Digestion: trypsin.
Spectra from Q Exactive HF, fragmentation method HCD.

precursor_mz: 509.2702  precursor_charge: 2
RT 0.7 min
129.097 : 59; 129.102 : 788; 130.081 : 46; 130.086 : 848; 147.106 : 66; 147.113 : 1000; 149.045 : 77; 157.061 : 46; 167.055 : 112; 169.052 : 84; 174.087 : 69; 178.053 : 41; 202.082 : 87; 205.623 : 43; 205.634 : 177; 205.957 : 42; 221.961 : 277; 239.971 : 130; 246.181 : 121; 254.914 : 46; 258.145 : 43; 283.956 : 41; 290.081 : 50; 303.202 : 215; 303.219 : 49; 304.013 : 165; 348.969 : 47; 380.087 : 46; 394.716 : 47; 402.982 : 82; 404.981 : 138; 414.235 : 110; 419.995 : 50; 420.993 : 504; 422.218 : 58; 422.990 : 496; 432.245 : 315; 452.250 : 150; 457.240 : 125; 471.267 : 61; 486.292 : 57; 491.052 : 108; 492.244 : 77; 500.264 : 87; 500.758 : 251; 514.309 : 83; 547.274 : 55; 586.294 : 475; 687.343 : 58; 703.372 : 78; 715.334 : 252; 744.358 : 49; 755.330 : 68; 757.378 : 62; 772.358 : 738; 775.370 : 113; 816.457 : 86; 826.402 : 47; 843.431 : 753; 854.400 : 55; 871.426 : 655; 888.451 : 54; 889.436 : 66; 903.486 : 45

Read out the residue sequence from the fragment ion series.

In neutral form, the 2+ precursor at m/z 509.2702 has a mass of 1016.526 Da.

y series | from C-terminus | start H2O + H+ (19.018):
y1 147.113: +128.095 = K
y2 246.181: +99.068 = V
y3 303.202: +57.021 = G
y4 432.245: +129.043 = E
y5 547.274: +115.029 = D
y6 703.372: +156.098 = R
y7 816.457: +113.085 = L/I
y8 903.486: +87.029 = S
Taking the last y ion from MH+ leaves 114.05 = N

Starting from a proton (1.007), the b series reads from the N-terminus:
b2 202.082: +201.075 = maybe N + S; order not shown
b4 471.267: +269.185 = maybe L/I + R; order not shown
b5 586.294: +115.027 = D
b6 715.334: +129.040 = E
b7 772.358: +57.024 = G
b8 871.426: +99.068 = V
Remaining mass between the last b ion and MH+ - H2O: 128.10 = K

The peptide in the match is NSLRDEGVK, at 1016.525 Da by calculation. Caveat: nothing in these steps tells L from I.

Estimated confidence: near certain
Explained peaks:
147.113 y1
130.086 y1-17
129.102 y1-18
843.431 a8
772.358 b7
871.426 b8
586.294 b5
432.245 y4
715.334 b6
500.758 p-17^2+
303.202 y3
452.250 y8^2+
246.181 y2
414.235 y4-18
202.082 b2
500.264 p-18^2+
816.457 y7
703.372 y6
174.087 a2
755.330 b7-17
471.267 b4
687.343 a6
547.274 y5
854.400 b8-17
744.358 a7
903.486 y8